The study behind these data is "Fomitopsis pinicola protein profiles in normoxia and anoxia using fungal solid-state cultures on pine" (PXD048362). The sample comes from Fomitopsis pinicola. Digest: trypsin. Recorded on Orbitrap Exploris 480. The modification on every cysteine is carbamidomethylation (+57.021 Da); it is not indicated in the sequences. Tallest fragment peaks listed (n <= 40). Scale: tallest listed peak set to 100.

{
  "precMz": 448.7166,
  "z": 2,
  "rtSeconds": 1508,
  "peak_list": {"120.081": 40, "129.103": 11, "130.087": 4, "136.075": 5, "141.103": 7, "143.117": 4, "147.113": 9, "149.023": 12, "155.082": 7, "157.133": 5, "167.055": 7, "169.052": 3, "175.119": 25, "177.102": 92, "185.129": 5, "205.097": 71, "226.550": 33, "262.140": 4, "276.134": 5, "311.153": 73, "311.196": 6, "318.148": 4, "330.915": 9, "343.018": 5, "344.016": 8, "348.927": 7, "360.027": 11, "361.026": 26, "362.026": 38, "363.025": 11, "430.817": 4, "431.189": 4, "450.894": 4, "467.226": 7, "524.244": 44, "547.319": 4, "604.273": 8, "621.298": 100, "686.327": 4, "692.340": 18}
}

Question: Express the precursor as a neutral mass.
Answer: A neutral mass of 895.419 Da follows from (m/z − 1.00728) × 2.

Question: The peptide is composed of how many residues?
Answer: 8 residues.

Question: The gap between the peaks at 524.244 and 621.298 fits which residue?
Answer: Spacing 97.054 -> proline (P), residue mass 97.053.

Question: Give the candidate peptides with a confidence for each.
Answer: GFAPGYER
Probability: 99%
Lower-ranked matches: n/a

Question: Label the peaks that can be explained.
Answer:
- 120.081: F immonium
- 136.075: Y immonium
- 155.082: int(PG)
- 175.119: y1
- 177.102: a2
- 205.097: b2
- 276.134: b3
- 311.153: y5^2
- 467.226: y3
- 524.244: y4
- 604.273: y5-NH3
- 621.298: y5
- 692.340: y6

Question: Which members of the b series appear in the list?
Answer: b2 and b3.

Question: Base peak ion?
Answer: mz=621.298; ion=y5; description=the last 5 residues (PGYER), charge 1+

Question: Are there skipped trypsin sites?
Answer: Count: 0.

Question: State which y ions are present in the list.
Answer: y1, y3, y4, y5 and y6.